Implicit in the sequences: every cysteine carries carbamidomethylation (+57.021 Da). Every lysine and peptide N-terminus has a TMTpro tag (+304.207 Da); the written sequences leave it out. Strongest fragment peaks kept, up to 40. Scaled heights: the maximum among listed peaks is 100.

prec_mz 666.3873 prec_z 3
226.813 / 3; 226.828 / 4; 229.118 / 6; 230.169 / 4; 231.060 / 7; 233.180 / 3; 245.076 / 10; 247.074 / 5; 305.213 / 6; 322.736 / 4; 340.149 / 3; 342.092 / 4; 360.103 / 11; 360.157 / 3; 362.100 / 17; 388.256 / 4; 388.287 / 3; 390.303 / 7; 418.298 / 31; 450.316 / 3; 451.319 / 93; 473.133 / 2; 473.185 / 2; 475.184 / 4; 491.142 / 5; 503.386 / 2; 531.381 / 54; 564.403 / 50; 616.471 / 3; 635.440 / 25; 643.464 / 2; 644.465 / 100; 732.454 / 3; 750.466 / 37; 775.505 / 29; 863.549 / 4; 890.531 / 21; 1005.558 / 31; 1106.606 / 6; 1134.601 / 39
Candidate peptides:
- ILLMDDEIDALK (high)
PTMs: only the fixed ones | Elemental formula: C77[13C]14H155N15[15N]4O27S | Precursor error: -0.5 ppm | Intensity explained: 94% | Cleavages seen: 11 of 11 | Source protein: Phosphate-specific transport system accessory protein PhoU (phoU, Q6MP49) | Position in protein: 152-163 | Observed mass: 1996.140 Da
Fragment assignments:
b3	644.465
y1	451.319
b2	531.381
y2	564.403
b7	1134.601
y4	750.466
b6	1005.558
b1	418.298
b4	775.505
y3	635.440
b5	890.531
int MDD	362.100
int DDE	360.103
int DE	245.076
int DD	231.060
a1	390.303
whole tag	305.213
int ID	229.118
a7	1106.606
int MD	247.074
int MDDE	491.142
int LMDD	475.184
int DDE-H2O	342.092
y5	863.549
a3	616.471
int LMD	360.157
y4-H2O	732.454
int DDEI	473.185
a2	503.386

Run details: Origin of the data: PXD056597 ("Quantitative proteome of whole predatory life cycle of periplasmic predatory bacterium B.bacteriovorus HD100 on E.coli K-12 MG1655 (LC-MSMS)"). Species: Bdellovibrio bacteriovorus HD100. Enzymatic digestion was performed using trypsin. Spectra were acquired on Orbitrap Fusion Lumos.